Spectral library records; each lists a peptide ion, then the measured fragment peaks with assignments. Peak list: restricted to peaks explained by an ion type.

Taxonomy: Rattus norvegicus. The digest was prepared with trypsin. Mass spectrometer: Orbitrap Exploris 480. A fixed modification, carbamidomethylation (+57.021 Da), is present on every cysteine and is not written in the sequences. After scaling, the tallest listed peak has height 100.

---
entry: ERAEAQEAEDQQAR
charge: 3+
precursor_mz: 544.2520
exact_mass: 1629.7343
mass_to_charge: [175.119, 234.613, 246.156, 269.124, 374.215, 407.688, 486.229, 502.273, 557.267, 617.300, 657.331, 685.327, 746.343, 786.375, 814.366, 817.379, 885.406, 946.421]
abundance: [70, 7, 28, 7, 25, 10, 42, 55, 56, 78, 13, 70, 100, 20, 70, 59, 15, 24]
annotation: ["y1", "b4-H2O^2", "y2", "b2-NH3", "y3", "b7^2", "b4", "y4", "b5", "y5", "a6", "b6", "y6", "a7", "b7", "y7", "b8", "y8"]
Chance of being right: 99%

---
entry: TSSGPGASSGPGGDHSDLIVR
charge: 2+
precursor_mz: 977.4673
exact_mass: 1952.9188
mass_to_charge: [155.082, 175.119, 212.103, 226.119, 274.187, 283.140, 313.151, 387.272, 457.203, 500.355, 558.252, 583.301, 611.809, 655.329, 698.846, 702.416, 802.396, 811.399, 830.905, 839.473, 839.911, 874.418, 883.428, 968.465, 1011.518, 1165.597, 1222.615, 1309.648, 1396.681, 1454.579, 1467.713, 1524.745]
abundance: [16, 50, 11, 18, 13, 11, 14, 17, 10, 42, 12, 13, 9, 9, 21, 22, 14, 69, 9, 51, 50, 9, 31, 31, 21, 68, 77, 59, 100, 10, 13, 15]
annotation: ["internal GP", "y1", "internal GPG", "internal PGA", "y2", "internal GPGA", "internal PGAS", "y3", "internal PGASSG", "y4", "b7", "y11^2", "y12^2", "y13^2", "y14^2", "y6", "y17-H2O^2", "y17^2", "y18-H2O^2", "y7", "y18^2", "y19-H2O^2", "y19^2", "parent-H2O^2", "y9", "y11", "y12", "y13", "y14", "b17", "y15", "y16"]
Chance of being right: 99%

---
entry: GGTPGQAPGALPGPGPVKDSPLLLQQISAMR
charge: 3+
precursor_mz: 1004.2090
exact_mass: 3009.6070
mass_to_charge: [172.108, 175.119, 200.103, 216.098, 226.118, 283.140, 339.203, 354.177, 464.229, 480.219, 498.231, 551.257, 569.267, 577.312, 705.370, 833.431, 932.510, 946.514, 1059.598, 1269.734, 1356.769, 1471.796, 1599.888, 1796.020, 1950.089, 2104.159, 2217.250, 2345.300, 2425.345, 2442.356, 2513.391, 2795.517]
abundance: [12, 9, 5, 6, 15, 53, 6, 31, 6, 11, 4, 27, 10, 5, 8, 12, 8, 14, 8, 14, 20, 10, 7, 5, 15, 100, 13, 5, 6, 99, 18, 8]
annotation: ["internal QA-CO", "y1", "internal QA", "b3", "internal APG", "internal PGQ", "internal PGAL", "internal PGQA", "y4", "b6-H2O", "b6", "b7-H2O", "b7", "y5", "y6", "y7", "y28^3", "y8", "y9", "y11", "y12", "y13", "y14", "y16", "y18", "y20", "y21", "y23", "y24-NH3", "y24", "y25", "y28"]
Chance of being right: 99%